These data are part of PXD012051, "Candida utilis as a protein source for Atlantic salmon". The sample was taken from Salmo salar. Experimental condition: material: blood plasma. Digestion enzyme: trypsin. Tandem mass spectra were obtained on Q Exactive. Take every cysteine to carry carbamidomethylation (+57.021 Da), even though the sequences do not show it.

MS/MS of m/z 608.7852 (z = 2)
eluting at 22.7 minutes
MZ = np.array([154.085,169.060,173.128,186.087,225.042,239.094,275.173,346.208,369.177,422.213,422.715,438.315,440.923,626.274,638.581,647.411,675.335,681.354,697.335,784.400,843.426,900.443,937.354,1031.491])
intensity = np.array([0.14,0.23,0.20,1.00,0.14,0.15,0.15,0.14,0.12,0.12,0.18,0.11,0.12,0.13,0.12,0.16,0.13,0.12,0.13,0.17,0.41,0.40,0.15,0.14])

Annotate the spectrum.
[(275.173, "y2"), (346.208, "y3"), (675.335, "y6"), (843.426, "y8"), (422.213, "y8²⁺"), (900.443, "y9"), (1031.491, "y10"), (186.087, "b2"), (169.060, "b2-NH3"), (369.177, "int(PAAE)")]

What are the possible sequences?
GQMGPAAEEAKQ (prob. 0.99)

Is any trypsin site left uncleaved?
1 missed: after K11.

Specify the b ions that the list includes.
b2.

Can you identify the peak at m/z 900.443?
Peak at m/z 900.443, assigned y9: the last 9 residues (GPAAEEAKQ), charge 1+.